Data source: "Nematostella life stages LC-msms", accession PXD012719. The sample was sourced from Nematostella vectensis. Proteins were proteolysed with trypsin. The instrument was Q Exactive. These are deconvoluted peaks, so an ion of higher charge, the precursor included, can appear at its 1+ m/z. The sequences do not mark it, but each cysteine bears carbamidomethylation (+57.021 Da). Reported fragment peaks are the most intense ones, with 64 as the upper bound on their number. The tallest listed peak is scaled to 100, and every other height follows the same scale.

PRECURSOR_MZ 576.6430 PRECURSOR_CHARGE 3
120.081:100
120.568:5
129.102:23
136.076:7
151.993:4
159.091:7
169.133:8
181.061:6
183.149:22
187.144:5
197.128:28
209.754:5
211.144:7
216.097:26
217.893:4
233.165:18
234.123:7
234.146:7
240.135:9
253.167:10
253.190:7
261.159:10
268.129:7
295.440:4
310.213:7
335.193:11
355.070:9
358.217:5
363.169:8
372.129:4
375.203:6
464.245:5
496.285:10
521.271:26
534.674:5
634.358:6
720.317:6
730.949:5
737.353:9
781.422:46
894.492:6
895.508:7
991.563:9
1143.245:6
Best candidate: SQFINFPIFLWTSK
Confidence in the match: high, 99%
Mass error: -0.6 ppm | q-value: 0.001 | Protein's organism: Nematostella vectensis | Neutral mass: 1726.907 Da
Peak assignments:
120.081:100 "imm(F)"
120.568:5 "?"
129.102:23 "y1-H2O+"
136.076:7 "?"
151.993:4 "?"
159.091:7 "imm(W)"
169.133:8 "?"
181.061:6 "?"
183.149:22 "PI-CO internal"
187.144:5 "?"
197.128:28 "?"
209.754:5 "?"
211.144:7 "PI internal"
216.097:26 "b2+"
217.893:4 "?"
233.165:18 "FI-CO internal"
234.123:7 "?"
234.146:7 "y2+"
240.135:9 "?"
253.167:10 "?"
253.190:7 "?"
261.159:10 "FI internal"
268.129:7 "?"
295.440:4 "?"
310.213:7 "?"
335.193:11 "y3+"
355.070:9 "?"
358.217:5 "?"
363.169:8 "b3+"
372.129:4 "?"
375.203:6 "FIN internal"
464.245:5 "?"
496.285:10 "y8++"
521.271:26 "y4+"
534.674:5 "?"
634.358:6 "y5+"
720.317:6 "?"
730.949:5 "?"
737.353:9 "b6+"
781.422:46 "y6+"
894.492:6 "y7+"
895.508:7 "?"
991.563:9 "y8+"
1143.245:6 "?"